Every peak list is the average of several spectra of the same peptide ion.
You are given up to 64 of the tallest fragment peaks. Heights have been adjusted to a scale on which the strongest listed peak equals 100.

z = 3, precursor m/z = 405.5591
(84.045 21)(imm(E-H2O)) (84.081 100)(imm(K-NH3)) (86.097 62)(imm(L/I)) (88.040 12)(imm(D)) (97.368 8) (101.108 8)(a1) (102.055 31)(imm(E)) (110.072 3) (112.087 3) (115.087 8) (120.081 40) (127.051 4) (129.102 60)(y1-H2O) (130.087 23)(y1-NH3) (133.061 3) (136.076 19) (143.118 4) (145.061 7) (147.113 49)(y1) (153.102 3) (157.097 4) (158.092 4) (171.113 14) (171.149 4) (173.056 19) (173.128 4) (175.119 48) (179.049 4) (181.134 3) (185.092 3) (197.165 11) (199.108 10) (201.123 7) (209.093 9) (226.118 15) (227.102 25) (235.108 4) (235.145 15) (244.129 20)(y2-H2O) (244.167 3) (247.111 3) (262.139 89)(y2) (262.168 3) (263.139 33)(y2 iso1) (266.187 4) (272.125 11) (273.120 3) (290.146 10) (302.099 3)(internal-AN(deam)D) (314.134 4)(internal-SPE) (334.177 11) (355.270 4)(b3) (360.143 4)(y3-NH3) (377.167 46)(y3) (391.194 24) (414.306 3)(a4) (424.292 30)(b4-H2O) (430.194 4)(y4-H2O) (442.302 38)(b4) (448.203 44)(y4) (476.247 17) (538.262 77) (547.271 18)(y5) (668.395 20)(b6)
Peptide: KLLSPEVAN(deam)DK
Confidence: 99%
Modifications: deamidation on N9
Chemical formula: C53H91N13O19
Monoisotopic mass: 1213.6554 Da
Intensity explained: 60%
Cleavages seen: 7 of 10
From protein: Spermidine/putrescine-binding periplasmic protein (potD, P0AFK9)
Protein positions: 302-312
Taxon: Escherichia coli

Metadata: The sample comes from Escherichia coli. Precursor fragmentation: HCD.